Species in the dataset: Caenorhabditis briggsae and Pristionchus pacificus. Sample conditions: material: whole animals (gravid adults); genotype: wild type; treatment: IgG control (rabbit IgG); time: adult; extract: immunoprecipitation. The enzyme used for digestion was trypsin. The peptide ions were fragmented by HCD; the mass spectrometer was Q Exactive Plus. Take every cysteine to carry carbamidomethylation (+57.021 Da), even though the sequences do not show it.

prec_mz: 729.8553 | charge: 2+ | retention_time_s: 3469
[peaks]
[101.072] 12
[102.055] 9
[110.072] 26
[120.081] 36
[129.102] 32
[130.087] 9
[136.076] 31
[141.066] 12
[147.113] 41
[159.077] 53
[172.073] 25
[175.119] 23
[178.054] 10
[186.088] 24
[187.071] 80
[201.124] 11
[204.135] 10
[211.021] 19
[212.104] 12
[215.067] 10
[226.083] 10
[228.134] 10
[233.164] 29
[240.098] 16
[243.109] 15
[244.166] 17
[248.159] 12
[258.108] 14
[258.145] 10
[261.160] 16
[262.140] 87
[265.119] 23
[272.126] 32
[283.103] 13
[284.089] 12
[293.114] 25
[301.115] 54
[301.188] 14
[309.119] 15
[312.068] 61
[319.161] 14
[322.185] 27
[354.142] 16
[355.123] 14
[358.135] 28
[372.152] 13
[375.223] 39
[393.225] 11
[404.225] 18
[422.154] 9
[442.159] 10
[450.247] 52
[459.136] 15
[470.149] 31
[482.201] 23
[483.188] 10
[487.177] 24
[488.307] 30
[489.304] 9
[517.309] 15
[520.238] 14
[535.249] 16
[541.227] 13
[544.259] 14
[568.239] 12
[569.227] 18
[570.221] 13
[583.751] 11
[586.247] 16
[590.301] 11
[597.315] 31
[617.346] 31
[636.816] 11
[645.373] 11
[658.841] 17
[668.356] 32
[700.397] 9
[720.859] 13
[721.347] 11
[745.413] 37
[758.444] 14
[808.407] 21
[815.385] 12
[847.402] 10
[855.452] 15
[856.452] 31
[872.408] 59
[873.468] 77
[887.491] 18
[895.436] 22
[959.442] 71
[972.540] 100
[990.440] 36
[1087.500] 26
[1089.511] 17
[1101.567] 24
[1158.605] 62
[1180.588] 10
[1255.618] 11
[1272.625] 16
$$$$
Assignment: DANGEVQQELIDK, probability 0.99
Calculated monoisotopic mass: 1457.6998 Da
Explained intensity: 49%
Cleavages seen: 11 of 12
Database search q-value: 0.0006
Protein: Calcium-transporting ATPase (WBGene00203721, A0A2A6CBV6)
Measured neutral mass: 1457.696 Da
Residues whose order the peaks leave open: D1-A2
Interpreted peaks: y1 at 147.113, y2 at 262.140, y3 at 375.223, y4 at 488.307, y5 at 617.346, y6 at 745.413, y7 at 873.468, y8 at 972.540, y9 at 1101.567, y10 at 1158.605, y11 at 1272.625, y11^2 at 636.816, b2 at 187.071, b3 at 301.115, b4 at 358.135, b5 at 487.177, b6 at 586.247, y1-H2O at 129.102, y1-NH3 at 130.087, y7-H2O at 855.452, y7-NH3 at 856.452, y11-NH3 at 1255.618, b3-H2O at 283.103, b3-NH3 at 284.089, b5-NH3 at 470.149, b6-H2O at 568.239, b6-NH3 at 569.227, a2 at 159.077, precursor-H2O^2 at 720.859, precursor-NH3^2 at 721.347, int(NG) at 172.073, int(AN) at 186.088, int(VQ) at 228.134, int(QE-H2O) at 240.098, int(ANG) at 243.109, int(QE) at 258.108, int(ANGE) at 372.152, imm(Q) at 101.072, imm(E) at 102.055